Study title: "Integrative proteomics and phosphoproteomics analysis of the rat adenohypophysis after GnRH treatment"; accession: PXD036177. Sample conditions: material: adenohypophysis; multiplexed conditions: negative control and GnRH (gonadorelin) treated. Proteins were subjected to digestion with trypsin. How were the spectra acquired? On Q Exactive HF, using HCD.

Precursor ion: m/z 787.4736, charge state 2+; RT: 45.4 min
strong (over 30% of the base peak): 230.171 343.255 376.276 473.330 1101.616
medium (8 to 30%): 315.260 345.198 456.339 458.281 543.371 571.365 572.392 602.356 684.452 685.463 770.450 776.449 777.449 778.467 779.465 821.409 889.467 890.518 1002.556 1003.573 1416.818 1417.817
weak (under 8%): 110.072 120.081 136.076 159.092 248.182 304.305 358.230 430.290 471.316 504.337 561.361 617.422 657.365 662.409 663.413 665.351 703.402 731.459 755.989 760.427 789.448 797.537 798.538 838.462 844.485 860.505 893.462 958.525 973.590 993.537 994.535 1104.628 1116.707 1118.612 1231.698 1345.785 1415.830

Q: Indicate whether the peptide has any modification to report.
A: Yes, this peptide has a TMT 6/10/11-plex tag on the N-terminus, carbamidomethylation on C4 and a TMT 6/10/11-plex tag on K10.

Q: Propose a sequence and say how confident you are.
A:
1. [TMT6plex]-ILSC[Carbamidomethyl]GELVPK[TMT6plex] [0.99]

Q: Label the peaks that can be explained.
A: y2 at 473.330 | cleaved tag at 230.171 | y1 at 376.276 | b1 at 343.255 | b8 at 1101.616 | b7 at 1002.556 | b6 at 889.467 | a1 at 315.260 | b2 at 456.339 | p-H2O++ at 778.467 | b3 at 543.371 | y8 at 1118.612 | y9 at 1231.698 | b5 at 760.427 | b4 at 703.402
Looks chimeric with: [TMT6plex]-DILLISQNAK[TMT6plex] (2+, m/z 786.99): b2 at 458.281 | y3 at 561.361 | b3 at 571.365 | b4 at 684.452 | y5 at 776.449 | b5 at 797.537